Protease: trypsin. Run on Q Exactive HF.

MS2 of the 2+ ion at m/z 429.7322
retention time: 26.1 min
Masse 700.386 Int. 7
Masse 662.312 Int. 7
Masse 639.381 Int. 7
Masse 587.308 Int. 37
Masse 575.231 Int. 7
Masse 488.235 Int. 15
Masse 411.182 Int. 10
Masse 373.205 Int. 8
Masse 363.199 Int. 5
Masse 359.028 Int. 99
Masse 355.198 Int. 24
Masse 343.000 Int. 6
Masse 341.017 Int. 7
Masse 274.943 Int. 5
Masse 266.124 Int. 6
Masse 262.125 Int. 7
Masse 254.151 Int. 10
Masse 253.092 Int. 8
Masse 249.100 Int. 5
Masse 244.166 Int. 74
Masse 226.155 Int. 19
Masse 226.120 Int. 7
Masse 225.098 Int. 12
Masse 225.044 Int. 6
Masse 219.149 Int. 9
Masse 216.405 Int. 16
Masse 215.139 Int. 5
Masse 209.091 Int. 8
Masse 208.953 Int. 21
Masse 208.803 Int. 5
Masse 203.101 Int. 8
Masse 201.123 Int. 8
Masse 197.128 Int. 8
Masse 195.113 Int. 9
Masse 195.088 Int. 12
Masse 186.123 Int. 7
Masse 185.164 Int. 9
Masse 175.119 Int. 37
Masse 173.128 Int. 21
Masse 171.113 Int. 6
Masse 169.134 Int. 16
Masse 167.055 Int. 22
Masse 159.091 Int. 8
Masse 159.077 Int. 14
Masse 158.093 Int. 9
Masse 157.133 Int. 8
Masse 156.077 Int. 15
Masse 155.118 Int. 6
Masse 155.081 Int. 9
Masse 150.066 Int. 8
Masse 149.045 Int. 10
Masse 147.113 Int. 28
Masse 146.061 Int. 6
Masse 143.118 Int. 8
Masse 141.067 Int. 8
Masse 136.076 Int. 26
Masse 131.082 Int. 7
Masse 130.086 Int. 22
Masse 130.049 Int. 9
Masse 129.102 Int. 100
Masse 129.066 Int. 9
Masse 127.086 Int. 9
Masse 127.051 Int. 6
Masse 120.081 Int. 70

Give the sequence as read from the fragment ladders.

The precursor ion (m/z 429.7322, charge 2+) has a neutral mass of 857.450 Da.

y ladder as read from the C-terminus, with water plus a proton (19.018) as the base:
y1 147.113: +128.095 = K
y2 244.166: +97.053 = P
y3 373.205: +129.039 = E
y4 488.235: +115.030 = D
y5 587.308: +99.073 = V
y6 700.386: +113.078 = L/I
The gap from the last y ion to the whole peptide (MH+) is 158.07, which corresponds to a mass that would fit A + S, or G + T

That gives [158.07]LVDEPK; these steps do not settle the rest. L = Leu or Ile.

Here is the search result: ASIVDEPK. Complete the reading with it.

158.07: AS, 158.069 by calculation
Whole peptide: calculated 857.449 Da, measured 857.450.

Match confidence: very high, 99%
Matched peaks:
* 129.102 = y1-H2O+
* 244.166 = y2+
* 587.308 = y5+
* 147.113 = y1+
* 355.198 = y3-H2O+
* 130.086 = y1-NH3+
* 226.155 = y2-H2O+
* 488.235 = y4+
* 159.077 = b2+
* 254.151 = b3-H2O+
* 141.067 = b2-H2O+
* 373.205 = y3+
* 131.082 = a2+
* 700.386 = y6+